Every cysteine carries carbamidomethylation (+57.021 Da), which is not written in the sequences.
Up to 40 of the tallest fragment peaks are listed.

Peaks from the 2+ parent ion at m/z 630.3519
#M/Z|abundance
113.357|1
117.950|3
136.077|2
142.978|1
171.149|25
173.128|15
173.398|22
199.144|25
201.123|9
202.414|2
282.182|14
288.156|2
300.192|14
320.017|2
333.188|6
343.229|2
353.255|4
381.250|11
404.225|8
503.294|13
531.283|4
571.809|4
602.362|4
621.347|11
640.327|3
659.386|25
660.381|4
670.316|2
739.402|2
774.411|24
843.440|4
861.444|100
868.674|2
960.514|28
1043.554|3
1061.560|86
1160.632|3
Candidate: VVTVSDGVVAGTR
Estimated confidence: confident
Not ruled out: none
Mass error: +0.9 ppm; Matched intensity: 90%; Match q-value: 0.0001; Source protein: Molybdopterin adenylyltransferase (mog, A0A0D8FT89); Location: 6-18; Species: Ferrimicrobium acidiphilum; Order not fixed by the main ion series: G11-R13
Explained peaks:
171.149  a(2)
173.128  int VT-CO
199.144  b(2)
201.123  int VT
282.182  b(3)-H2O
288.156  int TVS
300.192  b(3)
333.188  y(3)
381.250  b(4)-H2O
404.225  y(4)
503.294  y(5)
531.283  y(11)++
571.809  y(12)-H2O++
602.362  y(6)
621.347  precursor-H2O++
640.327  b(7)-H2O
659.386  y(7)
739.402  b(8)-H2O
774.411  y(8)
843.440  y(9)-H2O
861.444  y(9)
960.514  y(10)
1043.554  y(11)-H2O
1061.560  y(11)
1160.632  y(12)

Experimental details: This one is from Ferrimicrobium acidiphilum DSM 19497. Sample details: run type: fraction series; strain: DSM 19497; material: cells; fraction: basic reverse phase fraction 08. Protease used: trypsin. These are HCD spectra acquired on Orbitrap Fusion.